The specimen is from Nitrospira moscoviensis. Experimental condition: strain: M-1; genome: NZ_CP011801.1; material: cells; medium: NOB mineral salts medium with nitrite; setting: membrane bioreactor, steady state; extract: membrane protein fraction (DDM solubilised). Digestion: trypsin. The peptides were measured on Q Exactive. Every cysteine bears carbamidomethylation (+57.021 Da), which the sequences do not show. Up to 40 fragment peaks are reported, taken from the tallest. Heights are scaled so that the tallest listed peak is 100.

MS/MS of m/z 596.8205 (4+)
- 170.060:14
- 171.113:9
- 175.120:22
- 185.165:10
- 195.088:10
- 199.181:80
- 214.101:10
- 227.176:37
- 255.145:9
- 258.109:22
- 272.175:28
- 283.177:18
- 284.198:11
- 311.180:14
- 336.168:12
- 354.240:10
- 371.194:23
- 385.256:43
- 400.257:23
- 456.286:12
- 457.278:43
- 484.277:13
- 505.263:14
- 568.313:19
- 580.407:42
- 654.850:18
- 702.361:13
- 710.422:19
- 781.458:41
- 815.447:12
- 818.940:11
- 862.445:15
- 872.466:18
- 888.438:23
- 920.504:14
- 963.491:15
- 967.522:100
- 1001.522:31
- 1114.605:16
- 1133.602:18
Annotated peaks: 400.257 = y4; 457.278 = y5 +G; 862.445 = y9; 963.491 = y10 +T; 1133.602 = y12 +GL; 1001.522 = b8; 1114.605 = b9 +I; 654.850 = b11²⁺ +HG; 818.940 = b15²⁺; 568.313 = y6-NH3; 272.175 = a2
Match: IWARPTFEIHGLTGGYQGPGVK 0.90
Chemical formula: C111H166N30O29 | Precursor error: +3.9 ppm | Explained intensity: 26% | Taxon: Nitrospira moscoviensis | Measured neutral mass: 2383.253 Da | Order not fixed by the main ion series: I1-E8, Y16-Q17, P19-K22
Apparently also in the isolation window: LLGEAIPDLPR, charge 2, m/z 597.35; its peaks: 175.120 = y1; 227.176 = b2; 284.198 = b3; 385.256 = y3; 484.277 = b5; 710.422 = y6; 781.458 = y7; 967.522 = y9